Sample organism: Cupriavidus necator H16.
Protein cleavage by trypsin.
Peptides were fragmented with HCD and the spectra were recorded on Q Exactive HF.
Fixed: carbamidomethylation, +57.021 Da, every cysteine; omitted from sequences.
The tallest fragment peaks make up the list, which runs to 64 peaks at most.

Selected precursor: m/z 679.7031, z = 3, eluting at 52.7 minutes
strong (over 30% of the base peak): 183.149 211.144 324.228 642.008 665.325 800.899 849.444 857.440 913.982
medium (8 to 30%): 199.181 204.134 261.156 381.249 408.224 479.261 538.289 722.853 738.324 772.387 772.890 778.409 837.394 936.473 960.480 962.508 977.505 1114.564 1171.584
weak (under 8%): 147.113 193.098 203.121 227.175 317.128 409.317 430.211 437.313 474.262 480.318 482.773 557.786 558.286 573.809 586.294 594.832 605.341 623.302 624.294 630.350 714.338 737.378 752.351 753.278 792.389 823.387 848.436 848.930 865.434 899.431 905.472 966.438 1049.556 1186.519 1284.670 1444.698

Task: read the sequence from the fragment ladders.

Converting the precursor at m/z 679.7031 (3+) to neutral mass gives 2036.087 Da.

y series from the C-terminal end, starting value H2O + H+ (19.018):
y1 147.113: +128.095 = K
y2 204.134: +57.021 = G
y3 261.156: +57.022 = G
y4 408.224: +147.068 = F
y5 479.261: +71.037 = A
y 665.325: +186.064 = possibly W, or A + D, or E + G (order not shown)
y 778.409: +113.084 = L/I
y 849.444: +71.035 = A
y 977.505: +128.061 = Q
y 1114.564: +137.059 = H
y 1171.584: +57.020 = G
y 1284.670: +113.086 = L/I
y 1444.698: +160.028 = C(+57.02)
The last y ion falls 592.40 short of MH+, which corresponds to a gap (residues unknown)

b ladder, starting at 1.007 for a proton, read from the N-terminus:
b2 211.144: +210.137 = possibly L/I + P (order not shown)
b3 324.228: +113.084 = L/I
b4 437.313: +113.085 = L/I

b 437.313 plus y 1444.698 differs from the neutral mass plus two protons by 156.09 = possibly R, or G + V (order not shown)

These steps get as far as [gap 210.137]LL[gap 156.09]CLGHQAL[gap 186.064]AFGGK, leaving the gaps open. I and L are not distinguished.

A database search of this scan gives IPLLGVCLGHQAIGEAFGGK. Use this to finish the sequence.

210.137 Da is IP, whose residues add up to 210.137.
156.09 Da is GV, whose residues add up to 156.090.
186.064 Da is GE, whose residues add up to 186.064.
Total: 2036.088 Da calculated, 2036.087 Da from the precursor.

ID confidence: confident, 99%
Ion assignments: y1 = 147.113, y2 = 204.134, y3 = 261.156, y4 = 408.224, y5 = 479.261, y7 = 665.325, y8 = 778.409, y9 = 849.444, y10 = 977.505, y11 = 1114.564, y11(2+) = 557.786, y12 = 1171.584, y12(2+) = 586.294, y13 = 1284.670, y14 = 1444.698, y14(2+) = 722.853, y15(2+) = 772.387, y16(2+) = 800.899, y17(2+) = 857.440, y18(2+) = 913.982, y19(2+) = 962.508, y19(3+) = 642.008, b2 = 211.144, b3 = 324.228, b4 = 437.313, b11(2+) = 594.832, b12(2+) = 630.350, y10-NH3 = 960.480, y14-NH3(2+) = 714.338, y16-NH3(2+) = 792.389, y17-H2O(2+) = 848.436, y17-NH3(2+) = 848.930, y18-NH3(2+) = 905.472, a2 = 183.149, a4 = 409.317, int LL-CO = 199.181, int LL = 227.175, int GVC = 317.128, int PLLG = 381.249, int LGVC = 430.211, int PLLGV = 480.318, y11(2+) M+1 = 558.286, y15(2+) M+1 = 772.890